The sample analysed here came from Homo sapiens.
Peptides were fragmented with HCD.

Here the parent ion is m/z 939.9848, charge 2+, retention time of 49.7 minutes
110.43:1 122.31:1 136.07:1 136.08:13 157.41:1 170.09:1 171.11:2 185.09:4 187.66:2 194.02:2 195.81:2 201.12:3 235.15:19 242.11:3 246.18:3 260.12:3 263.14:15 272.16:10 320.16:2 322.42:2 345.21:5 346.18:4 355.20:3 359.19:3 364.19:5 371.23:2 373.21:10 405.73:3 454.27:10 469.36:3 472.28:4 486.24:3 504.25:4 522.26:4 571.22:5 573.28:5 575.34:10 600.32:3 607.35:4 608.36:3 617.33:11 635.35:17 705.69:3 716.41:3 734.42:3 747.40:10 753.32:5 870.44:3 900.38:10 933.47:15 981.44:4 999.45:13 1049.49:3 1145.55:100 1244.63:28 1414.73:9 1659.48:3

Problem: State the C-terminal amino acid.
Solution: K, that is, lysine.

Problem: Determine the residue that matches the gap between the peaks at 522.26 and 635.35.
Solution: The spacing of 113.09 matches leucine or isoleucine (L/I), whose residue mass is 113.08.

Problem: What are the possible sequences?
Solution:
1. YVTTGIVPDWGDSIEVK - 0.99

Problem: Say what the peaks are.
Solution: y2 at 246.18, y5 at 575.34, y7 at 747.40, y8 at 933.47, y10 at 1145.55, y10²⁺ at 573.28, y11 at 1244.63, y13 at 1414.73, b2 at 263.14, b3 at 364.19, b5 at 522.26, b6 at 635.35, b7 at 734.42, b3-H2O at 346.18, b5-H2O at 504.25, b6-H2O at 617.33, b7-H2O at 716.41, a2 at 235.15, a6 at 607.35, int. GI at 171.11, int. VT at 201.12, int. TTG-H2O at 242.11, int. TTG at 260.12, int. TGI at 272.16, int. VTTG at 359.19, int. TGIV at 371.23, int. TTGI at 373.21, int. PDWGD at 571.22, immonium Y at 136.08

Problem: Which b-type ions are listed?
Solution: b2, b3, b5, b6 and b7.

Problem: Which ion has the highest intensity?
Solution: The ion observed at m/z 1145.55 is y10. It represents the last 10 residues (PDWGDSIEVK), charge 1+.

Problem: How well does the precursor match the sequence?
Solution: The expected m/z is 939.9778, making the error +7.4 ppm.

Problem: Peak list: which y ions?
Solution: y2, y5, y7, y8, y10, y11 and y13.